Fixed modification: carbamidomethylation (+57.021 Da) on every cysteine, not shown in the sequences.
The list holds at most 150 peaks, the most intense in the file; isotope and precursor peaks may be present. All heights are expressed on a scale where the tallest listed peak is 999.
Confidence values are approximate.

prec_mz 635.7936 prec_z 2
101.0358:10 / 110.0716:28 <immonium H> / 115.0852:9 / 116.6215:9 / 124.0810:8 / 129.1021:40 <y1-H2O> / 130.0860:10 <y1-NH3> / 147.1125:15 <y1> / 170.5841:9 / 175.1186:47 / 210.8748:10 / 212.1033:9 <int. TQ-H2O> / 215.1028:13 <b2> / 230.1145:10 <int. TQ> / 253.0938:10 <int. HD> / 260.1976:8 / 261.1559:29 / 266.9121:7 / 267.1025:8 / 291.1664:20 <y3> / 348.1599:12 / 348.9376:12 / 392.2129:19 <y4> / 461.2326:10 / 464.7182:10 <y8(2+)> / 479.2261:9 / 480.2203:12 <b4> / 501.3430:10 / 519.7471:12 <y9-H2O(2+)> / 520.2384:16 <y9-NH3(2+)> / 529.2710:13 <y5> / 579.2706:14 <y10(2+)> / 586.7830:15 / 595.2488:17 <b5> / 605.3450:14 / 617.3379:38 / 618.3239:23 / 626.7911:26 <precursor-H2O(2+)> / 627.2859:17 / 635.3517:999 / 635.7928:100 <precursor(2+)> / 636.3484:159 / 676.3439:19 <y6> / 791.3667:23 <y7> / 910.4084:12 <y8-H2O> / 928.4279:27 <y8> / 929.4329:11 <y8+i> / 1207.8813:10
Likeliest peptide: (+42.01)-ATQHDFHTGSK
Conf.: 99%
Other possibilities: none close
Mods: acetylation on the N-terminus | Molecular formula: C54H79N17O19 | Precursor mass error: -0.9 ppm | Share of listed intensity explained: 25% | Bonds covered: 9 of 10 | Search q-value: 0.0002 | Species: Marchantia polymorpha | Observed mass: 1269.573 Da | Stretches of unproven order: G9-S10

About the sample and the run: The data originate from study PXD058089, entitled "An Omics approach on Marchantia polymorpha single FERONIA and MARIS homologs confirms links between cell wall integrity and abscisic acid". Taxonomy: Marchantia polymorpha. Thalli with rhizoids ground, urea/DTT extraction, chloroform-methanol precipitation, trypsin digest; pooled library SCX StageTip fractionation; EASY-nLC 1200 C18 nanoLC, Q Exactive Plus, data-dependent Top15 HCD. Proteins were proteolysed with trypsin. These are HCD spectra acquired on Q Exactive Plus.